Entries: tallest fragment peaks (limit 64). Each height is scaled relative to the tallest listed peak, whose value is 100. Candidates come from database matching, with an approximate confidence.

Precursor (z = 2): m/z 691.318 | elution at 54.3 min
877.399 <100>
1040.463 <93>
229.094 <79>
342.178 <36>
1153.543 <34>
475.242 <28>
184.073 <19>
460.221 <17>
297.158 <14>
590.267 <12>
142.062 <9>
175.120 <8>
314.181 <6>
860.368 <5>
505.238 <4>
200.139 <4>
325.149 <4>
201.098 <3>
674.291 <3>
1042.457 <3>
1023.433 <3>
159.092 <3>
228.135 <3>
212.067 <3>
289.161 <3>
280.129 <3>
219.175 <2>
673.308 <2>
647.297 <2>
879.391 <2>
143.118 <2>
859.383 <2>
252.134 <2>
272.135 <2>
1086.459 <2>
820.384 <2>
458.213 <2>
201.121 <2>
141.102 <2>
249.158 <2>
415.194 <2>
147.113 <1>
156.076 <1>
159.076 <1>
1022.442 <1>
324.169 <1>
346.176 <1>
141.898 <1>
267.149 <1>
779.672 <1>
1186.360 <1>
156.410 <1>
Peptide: [Carbamidomethyl]-GNLYWTDWNR
Posterior probability: 70%
Precursor neutral mass: 1380.621 Da
Matched peaks:
877.399 <100> <y6>
1040.463 <93> <y7>
229.094 <79> <b2>
342.178 <36> <b3>
1153.543 <34> <y8>
475.242 <28> <y3>
184.073 <19> <?>
460.221 <17> <?>
297.158 <14> <?>
590.267 <12> <y4>
142.062 <9> <?>
175.120 <8> <y1>
314.181 <6> <a3>
860.368 <5> <y6-NH3>
505.238 <4> <b4>
200.139 <4> <int(NL-CO)>
325.149 <4> <b3-NH3>
201.098 <3> <a2>
674.291 <3> <b5-NH3>
1042.457 <3> <?>
1023.433 <3> <y7-NH3>
159.092 <3> <W immonium>
228.135 <3> <int(NL)>
212.067 <3> <b2-NH3>
289.161 <3> <y2>
280.129 <3> <?>
219.175 <2> <?>
673.308 <2> <b5-H2O>
647.297 <2> <?>
879.391 <2> <?>
143.118 <2> <?>
859.383 <2> <y6-H2O>
252.134 <2> <?>
272.135 <2> <y2-NH3>
1086.459 <2> <?>
820.384 <2> <?>
458.213 <2> <y3-NH3>
201.121 <2> <?>
141.102 <2> <?>
249.158 <2> <?>
415.194 <2> <?>
147.113 <1> <?>
156.076 <1> <?>
159.076 <1> <?>
1022.442 <1> <y7-H2O>
324.169 <1> <b3-H2O>
346.176 <1> <?>
141.898 <1> <?>
267.149 <1> <?>
779.672 <1> <?>
1186.360 <1> <?>
156.410 <1> <?>

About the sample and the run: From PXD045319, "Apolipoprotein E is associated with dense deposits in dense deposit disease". Sample: Homo sapiens. The digestion used trypsin.